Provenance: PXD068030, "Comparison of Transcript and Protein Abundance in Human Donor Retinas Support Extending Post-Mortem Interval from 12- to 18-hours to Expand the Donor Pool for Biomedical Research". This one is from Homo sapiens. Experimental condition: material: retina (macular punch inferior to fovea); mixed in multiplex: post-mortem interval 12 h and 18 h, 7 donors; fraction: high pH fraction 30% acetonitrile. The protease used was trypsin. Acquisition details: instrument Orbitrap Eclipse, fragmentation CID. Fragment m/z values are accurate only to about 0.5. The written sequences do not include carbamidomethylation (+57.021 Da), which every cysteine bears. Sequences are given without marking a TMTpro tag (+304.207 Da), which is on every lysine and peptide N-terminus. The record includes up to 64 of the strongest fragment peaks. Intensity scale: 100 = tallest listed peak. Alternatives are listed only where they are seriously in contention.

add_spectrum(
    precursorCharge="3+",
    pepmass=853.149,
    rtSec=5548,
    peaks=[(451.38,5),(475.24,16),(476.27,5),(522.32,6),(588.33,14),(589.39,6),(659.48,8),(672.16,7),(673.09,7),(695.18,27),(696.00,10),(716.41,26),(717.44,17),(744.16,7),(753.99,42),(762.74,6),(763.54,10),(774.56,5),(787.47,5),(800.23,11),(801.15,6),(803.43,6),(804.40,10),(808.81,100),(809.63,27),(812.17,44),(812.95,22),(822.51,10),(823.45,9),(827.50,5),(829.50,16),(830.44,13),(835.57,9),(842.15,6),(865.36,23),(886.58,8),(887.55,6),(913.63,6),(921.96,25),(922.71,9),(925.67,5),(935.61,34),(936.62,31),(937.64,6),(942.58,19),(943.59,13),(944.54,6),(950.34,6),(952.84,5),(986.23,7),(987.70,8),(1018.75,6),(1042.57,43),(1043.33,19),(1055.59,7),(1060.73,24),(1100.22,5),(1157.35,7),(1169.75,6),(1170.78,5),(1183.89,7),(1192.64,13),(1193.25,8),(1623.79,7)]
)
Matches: {"QILNLTTDNANILLQIDNAR": 0.99}
Explained intensity: 47% | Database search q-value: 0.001 | From protein: Keratin, type I cytoskeletal 10 (KRT10, P13645) | Taxon: Homo sapiens | Measured neutral mass: 2556.425 Da | Termini: one end was not made by the enzyme
Ions assigned:
y4+	475.24
y4+ isotope	476.27
y5+	588.33
y5+ isotope	589.39
b3+	659.48
b10++	695.18
y6+	716.41
b12++	808.81
y15-H2O++	827.50
y7+	829.50
b13++	865.36
b5+	886.58
b5+ isotope	887.55
b14++	921.96
y8+	942.58
y8+ isotope	943.59
b6+	987.70
b16++	1042.57
y9+	1055.59
a7+	1060.73
y10+	1169.75
y10+ isotope	1170.78
b19++	1192.64